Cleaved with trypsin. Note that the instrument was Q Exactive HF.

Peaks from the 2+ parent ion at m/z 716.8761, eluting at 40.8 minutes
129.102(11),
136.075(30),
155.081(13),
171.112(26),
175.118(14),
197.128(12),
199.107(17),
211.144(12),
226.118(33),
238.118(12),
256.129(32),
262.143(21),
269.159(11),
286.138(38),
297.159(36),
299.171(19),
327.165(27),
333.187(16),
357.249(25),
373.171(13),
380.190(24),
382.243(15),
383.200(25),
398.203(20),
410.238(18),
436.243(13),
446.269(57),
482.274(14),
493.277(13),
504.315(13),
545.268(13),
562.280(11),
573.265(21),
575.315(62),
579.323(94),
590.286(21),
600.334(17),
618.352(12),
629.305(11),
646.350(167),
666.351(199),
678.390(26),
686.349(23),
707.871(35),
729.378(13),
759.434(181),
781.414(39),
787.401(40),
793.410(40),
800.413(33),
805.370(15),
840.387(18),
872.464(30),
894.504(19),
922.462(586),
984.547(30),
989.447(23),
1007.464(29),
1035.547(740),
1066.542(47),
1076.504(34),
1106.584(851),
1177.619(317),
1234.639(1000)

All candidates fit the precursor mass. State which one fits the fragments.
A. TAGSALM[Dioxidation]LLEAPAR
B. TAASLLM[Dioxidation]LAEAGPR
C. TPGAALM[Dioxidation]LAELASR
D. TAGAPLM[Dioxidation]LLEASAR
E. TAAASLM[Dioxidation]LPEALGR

Choose C, TPGAALM[Dioxidation]LAELASR. The b and y ions that match come to 2 for A, 2 for B, 17 for C, 9 for D and 2 for E.

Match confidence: 0.90
Peak identities: 155.081 is internal PG | 171.112 is a2 | 175.118 is y1 | 199.107 is b2 | 226.118 is internal PGA | 238.118 is b3-H2O | 256.129 is b3 | 299.171 is a4 | 327.165 is b4 | 333.187 is y3 | 380.190 is b5-H2O | 398.203 is b5 | 410.238 is internal PGAAL | 446.269 is y4 | 493.277 is b6-H2O | 573.265 is internal PGAALM[Dioxidation] | 575.315 is y5 | 646.350 is y6 | 666.351 is y13^2 | 707.871 is p-H2O^2 | 759.434 is y7 | 787.401 is b8 | 922.462 is y8 | 1035.547 is y9 | 1106.584 is y10 | 1177.619 is y11 | 1234.639 is y12